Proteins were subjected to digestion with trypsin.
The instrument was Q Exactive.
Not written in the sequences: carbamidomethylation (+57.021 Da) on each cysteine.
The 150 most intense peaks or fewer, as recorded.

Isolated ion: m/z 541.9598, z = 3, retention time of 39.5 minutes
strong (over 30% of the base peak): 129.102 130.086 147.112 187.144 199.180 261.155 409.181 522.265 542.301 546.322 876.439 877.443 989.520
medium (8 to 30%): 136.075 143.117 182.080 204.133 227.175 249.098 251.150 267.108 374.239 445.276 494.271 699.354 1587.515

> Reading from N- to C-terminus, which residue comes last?
K, that is, lysine.

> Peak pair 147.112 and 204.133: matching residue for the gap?
Observed 57.021, residue mass 57.021, matched to glycine (G).

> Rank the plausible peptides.
1. ILAAEHLSQDTALGGK (confidence 99%)

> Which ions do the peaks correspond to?
129.102 (y1-H2O+), 130.086 (y1-NH3+), 147.112 (y1+), 199.180 (a2+), 204.133 (y2+), 227.175 (b2+), 249.098 (int. EH-H2O), 251.150 (int. HL), 261.155 (y3+), 267.108 (int. EH), 374.239 (y4+), 409.181 (int. AAEH), 445.276 (y5+), 546.322 (y6+), 699.354 (y14++), 876.439 (y9+), 877.443 (y9+ 13C), 989.520 (y10+)

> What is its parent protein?
Sterol-4-alpha-carboxylate 3-dehydrogenase, decarboxylating (NSDHL, Q3ZBE9), residues 231 to 246.

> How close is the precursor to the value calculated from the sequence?
-3.2 ppm, based on a calculated m/z of 541.9615.

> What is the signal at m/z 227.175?
m/z 227.175 represents b2+, namely the first 2 residues (IL), charge 1+.